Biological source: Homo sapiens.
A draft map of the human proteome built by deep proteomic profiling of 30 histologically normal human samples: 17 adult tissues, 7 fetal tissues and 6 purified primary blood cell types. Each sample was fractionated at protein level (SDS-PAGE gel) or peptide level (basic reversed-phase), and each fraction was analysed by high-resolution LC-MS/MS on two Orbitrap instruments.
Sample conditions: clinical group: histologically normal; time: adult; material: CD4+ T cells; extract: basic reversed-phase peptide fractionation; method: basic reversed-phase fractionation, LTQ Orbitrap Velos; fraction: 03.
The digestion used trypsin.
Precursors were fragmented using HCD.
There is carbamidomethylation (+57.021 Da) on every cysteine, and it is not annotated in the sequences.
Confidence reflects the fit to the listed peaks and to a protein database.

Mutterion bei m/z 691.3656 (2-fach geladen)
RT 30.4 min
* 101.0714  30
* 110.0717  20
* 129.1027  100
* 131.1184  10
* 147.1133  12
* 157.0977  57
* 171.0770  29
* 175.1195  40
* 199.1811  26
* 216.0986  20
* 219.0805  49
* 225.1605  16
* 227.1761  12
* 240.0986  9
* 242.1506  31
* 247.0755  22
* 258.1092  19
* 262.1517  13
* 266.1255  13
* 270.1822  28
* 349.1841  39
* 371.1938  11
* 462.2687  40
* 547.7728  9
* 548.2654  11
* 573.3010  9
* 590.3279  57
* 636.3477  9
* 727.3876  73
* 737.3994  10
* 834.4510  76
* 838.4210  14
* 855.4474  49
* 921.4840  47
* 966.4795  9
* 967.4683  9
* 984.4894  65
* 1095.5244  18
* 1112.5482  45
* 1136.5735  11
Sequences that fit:
1) (carb)-LLQEQHQLSSR | 99%
Modifications: carbamylation on the N-terminus; Chemical formula: C57H96N20O20; Calculated monoisotopic mass: 1380.7110 Da; Error: +4.1 ppm; Bonds covered: 10 of 10; Order taken from the database: none
Fragment annotation:
* 101.0714  30 <imm(Q)>
* 110.0717  20 <imm(H)>
* 129.1027  100 <a1>
* 131.1184  10 <n/a>
* 147.1133  12 <n/a>
* 157.0977  57 <b1>
* 171.0770  29 <n/a>
* 175.1195  40 <y1>
* 199.1811  26 <n/a>
* 216.0986  20 <n/a>
* 219.0805  49 <n/a>
* 225.1605  16 <n/a>
* 227.1761  12 <n/a>
* 240.0986  9 <internal QE-H2O>
* 242.1506  31 <internal LQ>
* 247.0755  22 <n/a>
* 258.1092  19 <internal QE>
* 262.1517  13 <y2>
* 266.1255  13 <internal QH>
* 270.1822  28 <b2>
* 349.1841  39 <y3>
* 371.1938  11 <internal LQE>
* 462.2687  40 <y4>
* 547.7728  9 <y9-H2O++>
* 548.2654  11 <y9-NH3++>
* 573.3010  9 <y5-NH3>
* 590.3279  57 <y5>
* 636.3477  9 <n/a>
* 727.3876  73 <y6>
* 737.3994  10 <n/a>
* 834.4510  76 <n/a>
* 838.4210  14 <y7-NH3>
* 855.4474  49 <y7>
* 921.4840  47 <n/a>
* 966.4795  9 <y8-H2O>
* 967.4683  9 <y8-NH3>
* 984.4894  65 <y8>
* 1095.5244  18 <y9-NH3>
* 1112.5482  45 <y9>
* 1136.5735  11 <n/a>